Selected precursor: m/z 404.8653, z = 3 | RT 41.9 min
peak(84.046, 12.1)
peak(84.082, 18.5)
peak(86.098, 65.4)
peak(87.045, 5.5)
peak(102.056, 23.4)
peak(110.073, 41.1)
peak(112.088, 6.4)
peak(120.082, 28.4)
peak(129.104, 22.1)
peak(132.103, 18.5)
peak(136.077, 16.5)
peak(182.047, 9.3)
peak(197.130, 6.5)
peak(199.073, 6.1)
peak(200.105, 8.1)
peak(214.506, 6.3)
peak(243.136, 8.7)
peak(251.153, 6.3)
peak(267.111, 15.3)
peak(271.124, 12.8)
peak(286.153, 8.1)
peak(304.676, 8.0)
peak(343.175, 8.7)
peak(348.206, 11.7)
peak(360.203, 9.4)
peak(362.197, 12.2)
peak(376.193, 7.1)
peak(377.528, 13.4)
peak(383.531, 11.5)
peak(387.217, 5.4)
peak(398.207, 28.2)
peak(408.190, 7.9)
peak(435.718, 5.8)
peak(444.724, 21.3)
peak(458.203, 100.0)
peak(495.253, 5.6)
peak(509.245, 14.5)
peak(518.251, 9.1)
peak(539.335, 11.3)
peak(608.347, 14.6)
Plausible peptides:
- REGDM[Oxidation]PIHEL [99%]
Mods: oxidation on M5
Elemental formula: C50H81N15O18S
Matched intensity: 61%
Organism: Homo sapiens
Precursor neutral mass: 1211.574 Da
Fragment ions: 458.20 = b4 | 86.10 = imm(L/I) | 110.07 = imm(H) | 398.21 = y3 | 102.06 = imm(E) | 132.10 = y1 | 267.11 = HE internal | 608.35 = y5 | 84.05 = imm(E-H2O) | 348.21 = PIH internal | 383.53 = parent-CH4SO^3 | 243.14 = y2-H2O | 343.18 = b3 | 286.15 = b2 | 304.68 = y5^2 | 408.19 = b7^2 | 112.09 = imm(R-NH3) | 251.15 = IH internal

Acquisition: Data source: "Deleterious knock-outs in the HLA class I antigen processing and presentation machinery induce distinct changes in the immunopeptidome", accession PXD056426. Species sampled: Homo sapiens. Recorded for this sample: strain: HAP1; material: cultured cells; extract: HLA class I immunopeptides (W6/32 immunoprecipitation). Digestion: none; peptides measured without protease treatment. Spectra were acquired by HCD fragmentation; the instrument was Q Exactive HF.